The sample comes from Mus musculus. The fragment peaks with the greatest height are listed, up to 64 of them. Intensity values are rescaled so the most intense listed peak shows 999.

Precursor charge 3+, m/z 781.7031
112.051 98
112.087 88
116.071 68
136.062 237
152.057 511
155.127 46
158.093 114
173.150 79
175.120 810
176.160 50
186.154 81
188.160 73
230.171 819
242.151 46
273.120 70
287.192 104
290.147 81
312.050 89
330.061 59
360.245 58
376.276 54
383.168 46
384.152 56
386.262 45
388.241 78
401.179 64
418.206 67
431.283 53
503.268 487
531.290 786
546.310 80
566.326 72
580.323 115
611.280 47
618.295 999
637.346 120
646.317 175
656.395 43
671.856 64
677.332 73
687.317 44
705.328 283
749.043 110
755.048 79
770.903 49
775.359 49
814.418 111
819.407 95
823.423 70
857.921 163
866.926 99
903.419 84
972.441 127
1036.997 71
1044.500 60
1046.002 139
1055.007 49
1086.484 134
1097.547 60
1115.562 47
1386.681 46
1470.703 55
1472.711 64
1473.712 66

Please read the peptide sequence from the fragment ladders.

Precursor neutral mass is 2342.087 Da (m/z 781.7031, charge state 3+).

From a start of water plus a proton (19.018), the y ions read from the C-terminal end:
y1 175.120: +156.102 = R
y2 290.147: +115.027 = D
y3 418.206: +128.059 = Q
y4 531.290: +113.084 = L/I
y5 646.317: +115.027 = D
y6 775.359: +129.042 = E
y7 903.419: +128.060 = Q
Final y -> MH+: 1439.68 = a gap, not read here

From a start of one proton (1.007), the b ions read from the N-terminal end:
b1 287.192: +286.185 = G with the terminal +229.16
b2 388.241: +101.049 = T
b3 503.268: +115.027 = D
b4 618.295: +115.027 = D
b5 705.328: +87.033 = S

From b 705.328, y 903.419 and the neutral mass: 735.36 = a gap, not read here

From these steps alone: (+229.16)-GTDDS(735.36 Da)QEDLQDR. L is written for L/I.

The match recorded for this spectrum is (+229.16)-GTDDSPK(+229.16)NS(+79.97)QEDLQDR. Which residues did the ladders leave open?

735.36 Da is PK(+229.16)NS(+79.97), whose residues add up to 735.352.
Calculated mass 2342.079 Da; observed 2342.087 Da.

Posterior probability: 99%
Labelled peaks: y1 at 175.12 | y2 at 290.15 | y3 at 418.21 | y4 at 531.29 | y5 at 646.32 | y6 at 775.36 | y7 at 903.42 | b1 at 287.19 | b2 at 388.24 | b3 at 503.27 | b4 at 618.30 | b5 at 705.33 | b7 2+ at 580.32 | b8 2+ at 637.35 | y1-NH3 at 158.09 | y2-NH3 at 273.12 | y3-NH3 at 401.18 | y8-H3PO4 at 972.44 | y9-H3PO4 at 1086.48 | y11-H3PO4 2+ at 770.90 | y12-H3PO4 2+ at 814.42 | b5-H2O at 687.32 | b9-H3PO4 2+ at 671.86 | b12-H3PO4 2+ at 857.92 | a2 at 360.25 | a5 at 677.33 | precursor-H3PO4 3+ at 749.04 | int. LQ at 242.15 | int. SPK(+229.16)N at 656.40 | imm. R-NH3 at 112.09 | cleaved tag at 230.17